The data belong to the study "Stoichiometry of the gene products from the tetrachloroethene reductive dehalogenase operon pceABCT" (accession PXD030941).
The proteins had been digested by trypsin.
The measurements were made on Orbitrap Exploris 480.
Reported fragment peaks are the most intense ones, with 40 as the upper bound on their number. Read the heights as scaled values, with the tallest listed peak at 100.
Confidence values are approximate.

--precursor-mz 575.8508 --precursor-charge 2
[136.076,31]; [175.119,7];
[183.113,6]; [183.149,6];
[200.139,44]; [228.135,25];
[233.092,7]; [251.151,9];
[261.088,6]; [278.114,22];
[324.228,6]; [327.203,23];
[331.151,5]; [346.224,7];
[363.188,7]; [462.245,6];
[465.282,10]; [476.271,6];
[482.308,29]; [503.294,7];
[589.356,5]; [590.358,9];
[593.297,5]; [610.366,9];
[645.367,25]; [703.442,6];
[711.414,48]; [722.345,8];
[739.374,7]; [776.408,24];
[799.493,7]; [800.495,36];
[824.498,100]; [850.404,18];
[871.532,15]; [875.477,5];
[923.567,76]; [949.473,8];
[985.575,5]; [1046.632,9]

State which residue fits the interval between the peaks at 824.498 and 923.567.
The gap equals 99.069 and corresponds to valine (V), which has a residue mass of 99.068.

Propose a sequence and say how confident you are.
NLVITQPPLR (near certain)

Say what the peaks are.
  824.50 y7+
  923.57 y8+
  711.41 y6+
  200.14 a2+
  482.31 y4+
  228.14 b2+
  327.20 b3+
  465.28 y4-NH3+
  610.37 y5+
  175.12 y1+

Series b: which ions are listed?
b2 and b3.

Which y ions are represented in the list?
y1, y4, y5, y6, y7 and y8.